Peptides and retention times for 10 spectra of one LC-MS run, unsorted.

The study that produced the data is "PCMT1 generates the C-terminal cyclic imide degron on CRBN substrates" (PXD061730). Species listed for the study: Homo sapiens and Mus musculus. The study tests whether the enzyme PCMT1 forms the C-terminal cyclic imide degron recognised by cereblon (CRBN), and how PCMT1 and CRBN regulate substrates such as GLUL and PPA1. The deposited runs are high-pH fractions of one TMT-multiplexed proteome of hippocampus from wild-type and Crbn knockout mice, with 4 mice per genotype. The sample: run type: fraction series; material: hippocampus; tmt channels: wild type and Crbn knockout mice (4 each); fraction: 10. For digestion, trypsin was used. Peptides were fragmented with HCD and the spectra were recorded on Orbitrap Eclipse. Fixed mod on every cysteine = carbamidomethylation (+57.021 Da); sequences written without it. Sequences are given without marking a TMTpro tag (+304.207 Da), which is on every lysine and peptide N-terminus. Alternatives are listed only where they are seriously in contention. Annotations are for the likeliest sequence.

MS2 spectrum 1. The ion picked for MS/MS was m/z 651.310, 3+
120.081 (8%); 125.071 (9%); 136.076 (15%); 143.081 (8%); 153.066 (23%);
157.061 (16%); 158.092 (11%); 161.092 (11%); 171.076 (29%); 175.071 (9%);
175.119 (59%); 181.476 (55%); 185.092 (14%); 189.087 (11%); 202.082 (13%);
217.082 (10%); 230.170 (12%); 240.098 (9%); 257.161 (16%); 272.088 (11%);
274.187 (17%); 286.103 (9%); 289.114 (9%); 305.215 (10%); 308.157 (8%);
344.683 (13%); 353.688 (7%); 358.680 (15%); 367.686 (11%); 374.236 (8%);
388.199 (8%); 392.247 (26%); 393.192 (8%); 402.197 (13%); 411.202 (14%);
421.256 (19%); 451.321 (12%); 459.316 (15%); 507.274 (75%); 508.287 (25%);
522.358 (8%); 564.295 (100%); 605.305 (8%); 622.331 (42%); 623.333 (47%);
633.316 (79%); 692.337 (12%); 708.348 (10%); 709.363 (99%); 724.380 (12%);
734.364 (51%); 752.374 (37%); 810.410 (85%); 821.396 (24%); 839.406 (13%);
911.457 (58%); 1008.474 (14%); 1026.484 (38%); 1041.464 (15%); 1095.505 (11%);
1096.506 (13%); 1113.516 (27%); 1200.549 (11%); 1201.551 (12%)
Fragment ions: 175.119 y(1); 274.187 y(2); 421.256 y(3); 508.287 y(4); 622.331 y(5); 709.363 y(6); 810.410 y(7); 911.457 y(8); 1026.484 y(9); 1113.516 y(10); 1200.549 y(11); 392.247 b(1); 507.274 b(2); 564.295 b(3); 752.374 b(5); 839.406 b(6); 1041.464 b(8); 158.092 y(1)-17; 257.161 y(2)-17; 605.305 y(5)-17; 692.337 y(6)-17; 1008.474 y(9)-18; 1095.505 y(10)-18; 633.316 b(4)-18; 734.364 b(5)-18; 821.396 b(6)-18; 724.380 a(5); 157.061 int(SS-18); 161.092 int(ST-28); 171.076 int(ST-18); 175.071 int(SS); 189.087 int(ST); 202.082 int(SN); 217.082 int(DT); 289.114 int(SNS); 120.081 F immonium; 305.215 tag ion; 1096.506 y(10)-18 M+1; 1201.551 y(11) M+1
Putative IDs: {"SDGSTSSDTTSNSFVR": 0.99}
tR = 65.0 min

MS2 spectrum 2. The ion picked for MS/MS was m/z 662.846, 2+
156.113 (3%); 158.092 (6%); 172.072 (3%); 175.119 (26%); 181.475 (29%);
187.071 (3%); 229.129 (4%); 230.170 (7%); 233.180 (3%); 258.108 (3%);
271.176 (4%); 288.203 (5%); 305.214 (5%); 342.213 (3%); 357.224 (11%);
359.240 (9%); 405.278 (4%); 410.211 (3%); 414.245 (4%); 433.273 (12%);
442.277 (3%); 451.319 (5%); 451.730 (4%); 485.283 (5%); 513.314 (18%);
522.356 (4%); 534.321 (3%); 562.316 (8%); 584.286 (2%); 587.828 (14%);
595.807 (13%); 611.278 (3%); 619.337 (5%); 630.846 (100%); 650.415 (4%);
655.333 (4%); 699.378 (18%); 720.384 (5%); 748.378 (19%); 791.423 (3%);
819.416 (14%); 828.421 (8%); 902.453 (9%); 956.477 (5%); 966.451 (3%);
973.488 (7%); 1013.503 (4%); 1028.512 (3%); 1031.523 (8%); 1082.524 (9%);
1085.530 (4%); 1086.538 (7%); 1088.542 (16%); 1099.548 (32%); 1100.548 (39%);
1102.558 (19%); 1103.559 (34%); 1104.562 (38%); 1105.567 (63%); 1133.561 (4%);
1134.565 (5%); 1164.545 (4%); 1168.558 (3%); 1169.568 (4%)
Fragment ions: 175.119 y(1); 288.203 y(2); 359.240 y(3); 433.273 b(1); 562.316 b(2); 619.337 b(3); 748.378 b(4); 819.416 b(5); 966.451 b(6); 158.092 y(1)-17; 271.176 y(2)-17; 342.213 y(3)-17; 442.277 y(4)-64; 513.314 y(5)-64; 699.378 y(7)-64; 828.421 y(8)-64; 902.453 b(6)-64; 973.488 b(7)-64; 405.278 a(1); 534.321 a(2); 720.384 a(4); 791.423 a(5); 630.846 p-64^2; 305.214 tag ion
Putative IDs: {"QEGEAM[+15.9949]ALR": 0.99}
tR = 55.5 min

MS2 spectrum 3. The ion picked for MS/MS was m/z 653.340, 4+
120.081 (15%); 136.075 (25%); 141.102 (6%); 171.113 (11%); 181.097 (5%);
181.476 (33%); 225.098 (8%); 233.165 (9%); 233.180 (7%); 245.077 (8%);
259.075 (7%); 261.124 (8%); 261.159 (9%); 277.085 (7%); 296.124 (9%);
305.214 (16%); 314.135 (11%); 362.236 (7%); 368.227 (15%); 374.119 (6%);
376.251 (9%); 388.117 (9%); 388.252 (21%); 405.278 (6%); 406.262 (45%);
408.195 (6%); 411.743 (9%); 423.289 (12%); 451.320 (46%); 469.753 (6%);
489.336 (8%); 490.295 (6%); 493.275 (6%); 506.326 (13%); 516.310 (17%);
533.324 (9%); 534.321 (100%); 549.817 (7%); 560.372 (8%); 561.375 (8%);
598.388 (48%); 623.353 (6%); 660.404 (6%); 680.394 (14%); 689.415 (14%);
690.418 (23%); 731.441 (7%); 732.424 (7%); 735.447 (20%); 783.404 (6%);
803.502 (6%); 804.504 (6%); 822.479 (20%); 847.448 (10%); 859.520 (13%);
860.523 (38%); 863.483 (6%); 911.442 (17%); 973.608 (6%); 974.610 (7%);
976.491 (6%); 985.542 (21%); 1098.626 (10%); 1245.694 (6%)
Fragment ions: 451.320 y(1); 598.388 y(2); 735.447 y(3); 368.227 y(3)^2; 822.479 y(4); 411.743 y(4)^2; 985.542 y(5); 493.275 y(5)^2; 1098.626 y(6); 549.817 y(6)^2; 1245.694 y(7); 623.353 y(7)^2; 406.262 b(1); 534.321 b(2); 732.424 b(4); 847.448 b(5); 976.491 b(6); 516.310 b(2)-18; 506.326 a(2); 225.098 int(SH); 233.165 int(LF-28); 245.077 int(DE); 259.075 int(EM[+15.9949]-18); 261.159 int(LF); 277.085 int(EM[+15.9949]); 296.124 int(PTD-18); 314.135 int(PTD); 374.119 int(DEE); 408.195 int(M[+15.9949]LF); 120.081 F immonium; 136.075 Y immonium; 305.214 tag ion
Putative IDs: {"TQPTDEEM[+15.9949]LFIYSHFK": 0.99}
tR = 140.7 min

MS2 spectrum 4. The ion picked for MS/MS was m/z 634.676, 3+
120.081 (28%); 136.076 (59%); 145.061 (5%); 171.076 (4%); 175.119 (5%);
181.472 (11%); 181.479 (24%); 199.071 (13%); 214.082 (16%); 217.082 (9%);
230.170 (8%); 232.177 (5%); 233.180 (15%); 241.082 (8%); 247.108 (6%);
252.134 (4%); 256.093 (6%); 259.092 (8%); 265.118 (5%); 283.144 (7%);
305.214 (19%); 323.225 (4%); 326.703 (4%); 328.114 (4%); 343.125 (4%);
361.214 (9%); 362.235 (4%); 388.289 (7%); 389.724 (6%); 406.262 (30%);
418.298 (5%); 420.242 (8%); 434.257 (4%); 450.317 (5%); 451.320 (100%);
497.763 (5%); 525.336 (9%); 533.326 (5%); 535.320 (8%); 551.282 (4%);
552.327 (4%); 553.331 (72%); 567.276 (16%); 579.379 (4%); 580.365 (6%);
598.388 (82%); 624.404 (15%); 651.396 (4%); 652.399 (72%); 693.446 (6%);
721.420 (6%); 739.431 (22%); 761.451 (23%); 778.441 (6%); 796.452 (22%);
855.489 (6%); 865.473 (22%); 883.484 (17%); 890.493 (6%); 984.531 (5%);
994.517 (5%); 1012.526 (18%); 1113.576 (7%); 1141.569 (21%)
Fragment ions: 451.320 y(1); 598.388 y(2); 761.451 y(3); 890.493 y(4); 406.262 b(1); 553.331 b(2); 652.399 b(3); 739.431 b(4); 796.452 b(5); 883.484 b(6); 1012.526 b(7); 1141.569 b(8); 535.320 b(2)-18; 721.420 b(4)-18; 778.441 b(5)-18; 865.473 b(6)-18; 994.517 b(7)-18; 525.336 a(2); 624.404 a(3); 855.489 a(6); 984.531 a(7); 1113.576 a(8); 145.061 int(SG); 199.071 int(SE-18); 217.082 int(SE); 241.082 int(EE-18); 259.092 int(EE); 120.081 F immonium; 136.076 Y immonium; 305.214 tag ion
Putative IDs: {"TFVSGSEEYFK": 0.99}
tR = 114.3 min

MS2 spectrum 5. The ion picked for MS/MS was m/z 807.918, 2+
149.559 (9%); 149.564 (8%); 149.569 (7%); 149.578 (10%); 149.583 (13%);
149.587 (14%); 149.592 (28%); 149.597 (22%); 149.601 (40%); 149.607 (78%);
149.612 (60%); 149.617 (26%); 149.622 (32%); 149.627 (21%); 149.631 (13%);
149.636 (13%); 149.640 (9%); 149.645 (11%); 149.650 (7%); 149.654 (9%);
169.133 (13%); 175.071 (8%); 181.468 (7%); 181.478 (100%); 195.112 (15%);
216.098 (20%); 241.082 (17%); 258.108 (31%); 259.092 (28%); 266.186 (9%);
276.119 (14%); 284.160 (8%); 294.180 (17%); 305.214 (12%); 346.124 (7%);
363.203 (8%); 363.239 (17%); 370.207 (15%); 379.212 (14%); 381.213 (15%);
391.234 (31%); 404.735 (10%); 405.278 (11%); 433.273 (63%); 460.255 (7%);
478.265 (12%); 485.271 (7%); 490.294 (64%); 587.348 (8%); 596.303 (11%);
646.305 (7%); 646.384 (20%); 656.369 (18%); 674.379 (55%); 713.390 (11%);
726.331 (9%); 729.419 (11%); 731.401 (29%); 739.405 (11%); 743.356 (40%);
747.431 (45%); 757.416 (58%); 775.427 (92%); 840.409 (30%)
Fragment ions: 276.119 y(2); 646.305 y(6); 743.356 y(7); 840.409 y(8); 433.273 b(1); 490.294 b(2); 587.348 b(3); 674.379 b(4); 775.427 b(5); 258.108 y(2)-18; 259.092 y(2)-17; 346.124 y(3)-17; 726.331 y(7)-17; 656.369 b(4)-18; 757.416 b(5)-18; 405.278 a(1); 646.384 a(4); 747.431 a(5); 284.160 int(PVS); 294.180 int(PPV); 381.213 int(PPVS); 391.234 int(PPPV); 478.265 int(PPPVS); 596.303 int(PPVSSQ); 305.214 tag ion
Putative IDs: {"QGPSTPPPVSSQE": 0.99}
tR = 66.8 min

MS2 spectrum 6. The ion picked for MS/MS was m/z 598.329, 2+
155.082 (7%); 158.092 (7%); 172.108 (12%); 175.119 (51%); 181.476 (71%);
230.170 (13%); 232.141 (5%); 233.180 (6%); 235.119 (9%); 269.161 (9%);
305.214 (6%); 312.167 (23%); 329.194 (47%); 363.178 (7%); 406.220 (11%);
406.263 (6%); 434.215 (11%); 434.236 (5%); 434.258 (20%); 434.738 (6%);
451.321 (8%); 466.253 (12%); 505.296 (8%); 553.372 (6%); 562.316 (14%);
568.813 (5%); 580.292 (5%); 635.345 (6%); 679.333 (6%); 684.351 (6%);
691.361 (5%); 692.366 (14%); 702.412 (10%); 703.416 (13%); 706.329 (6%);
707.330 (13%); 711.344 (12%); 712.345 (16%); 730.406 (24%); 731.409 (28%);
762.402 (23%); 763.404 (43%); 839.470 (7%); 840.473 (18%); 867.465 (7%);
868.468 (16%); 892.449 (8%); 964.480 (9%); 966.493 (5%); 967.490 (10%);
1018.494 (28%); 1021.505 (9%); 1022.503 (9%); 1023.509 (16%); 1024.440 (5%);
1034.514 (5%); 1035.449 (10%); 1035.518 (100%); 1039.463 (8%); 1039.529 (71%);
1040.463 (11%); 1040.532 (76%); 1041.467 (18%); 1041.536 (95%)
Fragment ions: 175.119 y(1); 232.141 y(2); 329.194 y(3); 466.253 y(4); 691.361 y(7); 762.402 y(8); 434.258 b(1); 505.296 b(2); 562.316 b(3); 730.406 b(5); 867.465 b(6); 434.236 b(6)^2; 158.092 y(1)-17; 312.167 y(3)-17; 406.263 a(1); 702.412 a(5); 839.470 a(6); 363.178 int(GPAH); 305.214 tag ion
Putative IDs: {"EAGPAHPGR": 0.99}
tR = 33.9 min

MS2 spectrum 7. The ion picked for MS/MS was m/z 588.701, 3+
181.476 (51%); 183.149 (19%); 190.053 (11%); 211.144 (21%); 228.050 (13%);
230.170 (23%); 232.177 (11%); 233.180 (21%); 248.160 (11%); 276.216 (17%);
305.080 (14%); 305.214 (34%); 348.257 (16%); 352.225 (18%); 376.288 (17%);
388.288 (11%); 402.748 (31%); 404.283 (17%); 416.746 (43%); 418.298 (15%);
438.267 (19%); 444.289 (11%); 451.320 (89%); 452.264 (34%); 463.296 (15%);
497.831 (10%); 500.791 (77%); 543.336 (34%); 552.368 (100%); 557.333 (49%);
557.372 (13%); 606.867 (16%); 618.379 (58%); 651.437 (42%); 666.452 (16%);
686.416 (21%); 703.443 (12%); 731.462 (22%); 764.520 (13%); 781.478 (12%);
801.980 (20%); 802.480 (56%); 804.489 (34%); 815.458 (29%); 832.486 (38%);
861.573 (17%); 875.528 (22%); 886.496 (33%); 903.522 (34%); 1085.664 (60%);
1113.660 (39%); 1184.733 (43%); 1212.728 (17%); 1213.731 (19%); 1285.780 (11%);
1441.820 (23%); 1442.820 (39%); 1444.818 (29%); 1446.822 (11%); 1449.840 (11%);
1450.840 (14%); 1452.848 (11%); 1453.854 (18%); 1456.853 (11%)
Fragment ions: 451.320 y(1); 552.368 y(2); 651.437 y(3); 764.520 y(4); 861.573 y(5); 703.443 b(3); 352.225 b(3)^2; 832.486 b(4); 416.746 b(4)^2; 903.522 b(5); 452.264 b(5)^2; 500.791 b(6)^2; 1113.660 b(7); 557.333 b(7)^2; 1212.728 b(8); 606.867 b(8)^2; 1285.780 y(9)-18; 557.372 b(2)-17; 686.416 b(3)-17; 815.458 b(4)-17; 886.496 b(5)-17; 804.489 a(4); 875.528 a(5); 1085.664 a(7); 1184.733 a(8); 183.149 int(PL-28); 211.144 int(PL); 305.214 tag ion; 1213.731 b(8) M+1
Putative IDs: {"RLEEAPLVTK": 0.99}
tR = 100.7 min

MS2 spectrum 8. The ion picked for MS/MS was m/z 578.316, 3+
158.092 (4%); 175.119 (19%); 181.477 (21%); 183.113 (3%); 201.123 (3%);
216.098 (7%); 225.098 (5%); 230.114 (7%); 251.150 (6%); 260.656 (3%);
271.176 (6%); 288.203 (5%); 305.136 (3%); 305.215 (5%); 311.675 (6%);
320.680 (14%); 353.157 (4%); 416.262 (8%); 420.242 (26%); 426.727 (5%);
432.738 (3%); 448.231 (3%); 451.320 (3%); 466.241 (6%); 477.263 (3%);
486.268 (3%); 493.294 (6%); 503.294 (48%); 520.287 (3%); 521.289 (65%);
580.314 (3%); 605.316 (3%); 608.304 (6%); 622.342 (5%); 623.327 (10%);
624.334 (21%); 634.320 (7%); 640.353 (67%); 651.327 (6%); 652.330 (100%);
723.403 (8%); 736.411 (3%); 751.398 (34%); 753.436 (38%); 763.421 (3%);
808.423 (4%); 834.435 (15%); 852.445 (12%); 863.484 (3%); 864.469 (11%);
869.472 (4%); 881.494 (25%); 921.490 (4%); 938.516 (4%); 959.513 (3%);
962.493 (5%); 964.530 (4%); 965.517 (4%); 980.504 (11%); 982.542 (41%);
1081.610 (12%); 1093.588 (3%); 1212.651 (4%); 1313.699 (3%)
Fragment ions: 175.119 y(1); 288.203 y(2); 416.262 y(3); 503.294 y(4); 640.353 y(5); 320.680 y(5)^2; 753.436 y(6); 881.494 y(7); 982.542 y(8); 1081.610 y(9); 1212.651 y(10); 1313.699 y(11); 420.242 b(1); 521.289 b(2); 652.330 b(3); 751.398 b(4); 852.445 b(5); 980.504 b(6); 1093.588 b(7); 158.092 y(1)-17; 271.176 y(2)-17; 486.268 y(4)-17; 622.342 y(5)-18; 623.327 y(5)-17; 311.675 y(5)-18^2; 736.411 y(6)-17; 863.484 y(7)-18; 864.469 y(7)-17; 432.738 y(7)-17^2; 964.530 y(8)-18; 965.517 y(8)-17; 634.320 b(3)-18; 834.435 b(5)-18; 962.493 b(6)-18; 493.294 a(2); 624.334 a(3); 723.403 a(4); 183.113 int(VT-18); 201.123 int(VT); 216.098 int(SQ); 225.098 int(HS); 230.114 int(TQ); 251.150 int(LH); 353.157 int(HSQ); 466.241 int(QLHS); 305.215 tag ion
Putative IDs: {"DTMVTQLHSQIR": 0.99}
tR = 89.8 min

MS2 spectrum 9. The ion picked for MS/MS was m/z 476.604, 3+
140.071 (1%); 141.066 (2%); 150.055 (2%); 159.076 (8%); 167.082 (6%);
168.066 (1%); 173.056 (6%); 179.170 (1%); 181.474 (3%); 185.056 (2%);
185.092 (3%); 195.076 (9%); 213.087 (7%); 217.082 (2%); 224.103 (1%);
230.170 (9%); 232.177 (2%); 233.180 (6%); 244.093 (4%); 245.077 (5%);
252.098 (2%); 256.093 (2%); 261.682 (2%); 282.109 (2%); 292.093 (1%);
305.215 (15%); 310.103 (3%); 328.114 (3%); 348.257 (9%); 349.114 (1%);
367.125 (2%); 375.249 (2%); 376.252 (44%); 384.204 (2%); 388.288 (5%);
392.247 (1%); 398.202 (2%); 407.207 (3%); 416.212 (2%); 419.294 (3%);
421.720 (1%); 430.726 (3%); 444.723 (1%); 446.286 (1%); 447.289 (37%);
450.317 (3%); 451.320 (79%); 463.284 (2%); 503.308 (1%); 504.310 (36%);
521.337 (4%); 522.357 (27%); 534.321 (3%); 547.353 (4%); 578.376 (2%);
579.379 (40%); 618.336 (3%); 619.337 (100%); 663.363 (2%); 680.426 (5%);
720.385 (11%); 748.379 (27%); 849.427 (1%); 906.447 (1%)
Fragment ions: 451.320 y(1); 522.357 y(2); 261.682 y(2)^2; 579.379 y(3); 680.426 y(4); 376.252 b(1); 447.289 b(2); 504.310 b(3); 619.337 b(4); 748.379 b(5); 849.427 b(6); 906.447 b(7); 348.257 a(1); 419.294 a(2); 720.385 a(5); 141.066 int(TG-18); 159.076 int(TG); 173.056 int(GD); 217.082 int(DE-28); 244.093 int(AGD); 245.077 int(DE); 305.215 tag ion
Putative IDs: {"AAGDETGAK": 0.99}
tR = 57.2 min

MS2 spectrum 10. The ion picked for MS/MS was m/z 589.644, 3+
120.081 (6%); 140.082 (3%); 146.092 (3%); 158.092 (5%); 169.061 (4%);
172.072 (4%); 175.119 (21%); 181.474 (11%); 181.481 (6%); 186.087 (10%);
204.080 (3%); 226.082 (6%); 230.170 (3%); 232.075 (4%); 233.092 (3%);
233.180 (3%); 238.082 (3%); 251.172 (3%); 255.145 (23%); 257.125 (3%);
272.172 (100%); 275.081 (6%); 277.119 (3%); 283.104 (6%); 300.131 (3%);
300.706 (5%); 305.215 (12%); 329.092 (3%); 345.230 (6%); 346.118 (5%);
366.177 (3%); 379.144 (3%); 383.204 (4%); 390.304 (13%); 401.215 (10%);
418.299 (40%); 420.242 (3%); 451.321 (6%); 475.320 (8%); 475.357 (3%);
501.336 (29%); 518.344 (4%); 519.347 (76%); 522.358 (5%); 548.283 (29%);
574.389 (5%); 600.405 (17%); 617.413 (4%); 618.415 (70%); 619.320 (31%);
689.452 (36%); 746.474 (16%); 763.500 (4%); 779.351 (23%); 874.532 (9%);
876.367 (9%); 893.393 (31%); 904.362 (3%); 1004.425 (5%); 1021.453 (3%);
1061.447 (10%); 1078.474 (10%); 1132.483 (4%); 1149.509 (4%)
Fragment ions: 175.119 y(1); 272.172 y(2); 401.215 y(3); 548.283 y(4); 619.320 y(5); 779.351 y(6); 893.393 y(7); 1021.453 y(8); 1078.474 y(9); 1149.509 y(10); 418.299 b(1); 519.347 b(2); 618.415 b(3); 689.452 b(4); 746.474 b(5); 874.532 b(6); 158.092 y(1)-17; 255.145 y(2)-17; 383.204 y(3)-18; 876.367 y(7)-17; 1004.425 y(8)-17; 1061.447 y(9)-17; 1132.483 y(10)-17; 501.336 b(2)-18; 600.405 b(3)-18; 390.304 a(1); 186.087 int(GQ); 204.080 int(CA-28); 232.075 int(CA); 257.125 int(AGQ); 275.081 int(NC); 277.119 int(FE); 300.131 int(GQN); 346.118 int(NCA); 379.144 int(CAF); 120.081 F immonium; 305.215 tag ion
Putative IDs: {"ITVAGQNCAFEPR": 0.99}
tR = 97.0 min